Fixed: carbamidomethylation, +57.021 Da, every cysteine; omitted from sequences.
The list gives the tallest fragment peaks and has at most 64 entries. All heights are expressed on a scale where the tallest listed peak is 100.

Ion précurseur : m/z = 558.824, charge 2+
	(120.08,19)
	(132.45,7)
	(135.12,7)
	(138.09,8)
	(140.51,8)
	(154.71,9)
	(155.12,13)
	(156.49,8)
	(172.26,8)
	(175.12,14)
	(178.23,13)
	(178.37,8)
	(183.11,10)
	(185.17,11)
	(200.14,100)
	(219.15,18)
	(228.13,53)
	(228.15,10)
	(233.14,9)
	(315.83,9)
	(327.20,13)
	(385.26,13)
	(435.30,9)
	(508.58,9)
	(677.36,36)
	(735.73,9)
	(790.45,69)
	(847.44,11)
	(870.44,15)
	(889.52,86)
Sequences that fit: {"NIVIYEPIR": "very high, 99%"}
PTMs: none
Calculated monoisotopic mass: 1115.6339 Da
Intensity explained: 63%
Backbone bonds with an ion: 5 of 8
Source protein: Phosphoglycerate mutase, putative (PBANKA_0408400, A0A509AGA8)
Residues: 321-329
Organism: Plasmodium berghei
Matched peaks:
mz,ion
175.12,y1 +R
385.26,y3 +PI
677.36,y5 +YE
790.45,y6 +I
889.52,y7 +V
228.13,b2 +NI
327.20,b3 +V
200.14,a2

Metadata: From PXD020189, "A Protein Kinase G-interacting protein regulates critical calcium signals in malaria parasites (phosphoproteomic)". organism=Plasmodium berghei ANKA. Recorded for this sample: strain: ANKA. enzyme=trypsin. Instrument = Orbitrap Fusion Lumos.